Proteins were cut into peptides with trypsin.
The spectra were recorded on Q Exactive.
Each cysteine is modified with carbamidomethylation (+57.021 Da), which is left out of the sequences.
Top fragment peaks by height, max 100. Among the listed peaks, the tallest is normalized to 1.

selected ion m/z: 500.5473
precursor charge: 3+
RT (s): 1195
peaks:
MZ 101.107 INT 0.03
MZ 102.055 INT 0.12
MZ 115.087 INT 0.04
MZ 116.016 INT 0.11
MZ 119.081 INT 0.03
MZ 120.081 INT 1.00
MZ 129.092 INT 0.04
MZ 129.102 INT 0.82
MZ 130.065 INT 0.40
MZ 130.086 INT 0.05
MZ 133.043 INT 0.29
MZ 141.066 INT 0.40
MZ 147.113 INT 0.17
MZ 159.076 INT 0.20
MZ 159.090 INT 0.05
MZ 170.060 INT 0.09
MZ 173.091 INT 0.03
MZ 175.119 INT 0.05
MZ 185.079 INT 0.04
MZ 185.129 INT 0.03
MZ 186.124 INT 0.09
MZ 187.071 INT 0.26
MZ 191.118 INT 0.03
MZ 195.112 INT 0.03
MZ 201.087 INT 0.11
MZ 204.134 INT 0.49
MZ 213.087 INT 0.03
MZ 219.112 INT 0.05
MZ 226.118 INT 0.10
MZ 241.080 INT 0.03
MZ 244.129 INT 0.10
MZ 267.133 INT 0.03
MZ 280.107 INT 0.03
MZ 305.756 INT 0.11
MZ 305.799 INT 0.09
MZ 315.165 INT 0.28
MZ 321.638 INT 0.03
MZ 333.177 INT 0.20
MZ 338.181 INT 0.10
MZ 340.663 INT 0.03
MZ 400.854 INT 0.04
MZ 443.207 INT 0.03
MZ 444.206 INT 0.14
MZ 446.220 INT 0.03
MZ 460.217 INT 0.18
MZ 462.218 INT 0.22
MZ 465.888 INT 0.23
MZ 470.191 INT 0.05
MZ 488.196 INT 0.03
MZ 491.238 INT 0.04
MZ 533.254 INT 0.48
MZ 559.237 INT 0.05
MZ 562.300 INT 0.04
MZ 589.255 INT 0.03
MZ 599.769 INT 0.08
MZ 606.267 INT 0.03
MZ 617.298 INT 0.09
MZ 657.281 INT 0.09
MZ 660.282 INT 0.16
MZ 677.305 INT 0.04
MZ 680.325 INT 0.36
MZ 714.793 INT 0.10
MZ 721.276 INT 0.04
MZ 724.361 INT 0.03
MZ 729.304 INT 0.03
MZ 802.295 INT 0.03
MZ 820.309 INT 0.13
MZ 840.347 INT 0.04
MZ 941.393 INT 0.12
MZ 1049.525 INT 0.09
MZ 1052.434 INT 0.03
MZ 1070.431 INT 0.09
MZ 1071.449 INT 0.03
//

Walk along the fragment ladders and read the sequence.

The precursor at m/z 500.5473 with charge 3+ has a neutral mass of 1498.620 Da.

Reading the y ions from the C-terminus, with water plus a proton (19.018) as the start:
y1 147.113: +128.095 = K
y2 204.134: +57.021 = G
y3 333.177: +129.043 = E
y4 462.218: +129.041 = E
y5 533.254: +71.036 = A
y6 680.325: +147.071 = F
y7 840.347: +160.022 = C(+57.02)
y8 941.393: +101.046 = T
y9 1070.431: +129.038 = E
From the last y ion to the whole peptide (MH+): 429.20 = a stretch that the mass alone does not identify

Stepping through the b ions from the N-terminus, beginning from a proton (1.007):
b 187.071: +186.064 = a gap, perhaps W, or A + D, or E + G
b 559.237: +372.166 = tentatively W + W
b 660.282: +101.045 = T
b 820.309: +160.027 = C(+57.02)

b 187.071 plus y 1070.431 differs from the neutral mass plus two protons by 243.13 = a gap, perhaps D + K, or R + S

Combined: <186.064><243.13>ETCFAEEGK. These steps give only the mass of each gap.

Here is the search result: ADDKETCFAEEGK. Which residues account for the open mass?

AD weighs 186.064, for the gap of 186.064.
DK weighs 243.122, for the gap of 243.13.
Peptide mass: 1498.625 Da (calculated).

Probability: 99%
Peak identities: 101.107 is immonium K; 102.055 is immonium E; 120.081 is immonium F; 129.102 is y1-H2O; 130.086 is y1-NH3; 133.043 is immonium C(cam); 147.113 is y1; 159.076 is a2; 173.091 is int. AE-CO; 186.124 is y2-H2O; 187.071 is b2; 191.118 is int. FA-CO; 201.087 is int. AE; 204.134 is y2; 219.112 is int. FA; 244.129 is int. DK; 267.133 is y5^2; 315.165 is y3-H2O; 321.638 is b6-H2O^2; 333.177 is y3; 340.663 is y6^2; 444.206 is y4-H2O; 462.218 is y4; 488.196 is int. DDKE; 533.254 is y5; 559.237 is b5; 599.769 is y10^2; 657.281 is y11^2; 660.282 is b6; 680.325 is y6; 714.793 is y12^2; 802.295 is b7-H2O; 820.309 is b7; 840.347 is y7; 941.393 is y8; 1052.434 is y9-H2O; 1070.431 is y9